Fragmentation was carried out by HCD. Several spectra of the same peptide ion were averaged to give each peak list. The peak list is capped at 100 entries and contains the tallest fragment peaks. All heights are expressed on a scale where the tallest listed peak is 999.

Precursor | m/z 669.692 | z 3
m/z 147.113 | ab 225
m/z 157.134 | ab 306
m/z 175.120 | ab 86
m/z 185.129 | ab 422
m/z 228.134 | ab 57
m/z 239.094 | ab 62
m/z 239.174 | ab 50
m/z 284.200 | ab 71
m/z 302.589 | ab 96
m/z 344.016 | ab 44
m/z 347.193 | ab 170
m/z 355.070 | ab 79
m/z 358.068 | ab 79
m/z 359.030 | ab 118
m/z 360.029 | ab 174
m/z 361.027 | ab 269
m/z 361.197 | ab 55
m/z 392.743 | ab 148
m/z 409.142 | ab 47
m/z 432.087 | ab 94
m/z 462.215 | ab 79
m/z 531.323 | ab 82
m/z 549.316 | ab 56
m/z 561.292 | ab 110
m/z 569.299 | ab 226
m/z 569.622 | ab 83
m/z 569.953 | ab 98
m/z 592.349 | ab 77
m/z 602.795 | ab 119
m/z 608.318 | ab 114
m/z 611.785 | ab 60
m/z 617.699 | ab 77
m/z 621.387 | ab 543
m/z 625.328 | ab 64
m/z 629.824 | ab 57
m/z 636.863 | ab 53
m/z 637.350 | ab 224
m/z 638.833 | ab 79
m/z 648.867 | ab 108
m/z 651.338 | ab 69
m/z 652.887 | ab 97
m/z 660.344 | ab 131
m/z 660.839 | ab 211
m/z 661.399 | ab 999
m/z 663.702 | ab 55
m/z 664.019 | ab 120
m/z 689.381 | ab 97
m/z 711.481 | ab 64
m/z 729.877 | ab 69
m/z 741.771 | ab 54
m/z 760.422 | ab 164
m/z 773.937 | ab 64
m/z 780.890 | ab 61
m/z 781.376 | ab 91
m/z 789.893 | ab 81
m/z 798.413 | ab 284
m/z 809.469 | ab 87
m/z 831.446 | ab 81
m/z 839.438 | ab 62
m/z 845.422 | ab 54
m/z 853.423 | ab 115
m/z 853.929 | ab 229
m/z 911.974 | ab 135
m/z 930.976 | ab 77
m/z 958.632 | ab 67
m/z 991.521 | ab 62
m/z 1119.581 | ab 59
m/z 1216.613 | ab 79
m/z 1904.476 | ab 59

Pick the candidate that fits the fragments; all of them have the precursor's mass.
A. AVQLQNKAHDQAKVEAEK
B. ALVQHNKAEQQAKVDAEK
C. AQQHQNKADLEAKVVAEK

Choice B, ALVQHNKAEQQAKVDAEK. Matched ions (b and y): 4 for A, 16 for B and 3 for C.

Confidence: high
Interpreted peaks: {"y1": 147.113, "a2": 157.134, "b2": 185.129, "b3": 284.200, "y3": 347.193, "y4": 462.215, "b5": 549.316, "y5": 561.292, "y16^3": 608.318, "b12-NH3^2": 651.338, "parent-H2O^3": 663.702, "parent-NH3^3": 664.019, "y6": 689.381, "y13^2": 729.877, "y7": 760.422, "y14-NH3^2": 789.893, "y14^2": 798.413, "y15-H2O^2": 853.423, "y15-NH3^2": 853.929, "y16^2": 911.974, "b17^2": 930.976, "b9": 991.521, "b10": 1119.581, "y11": 1216.613}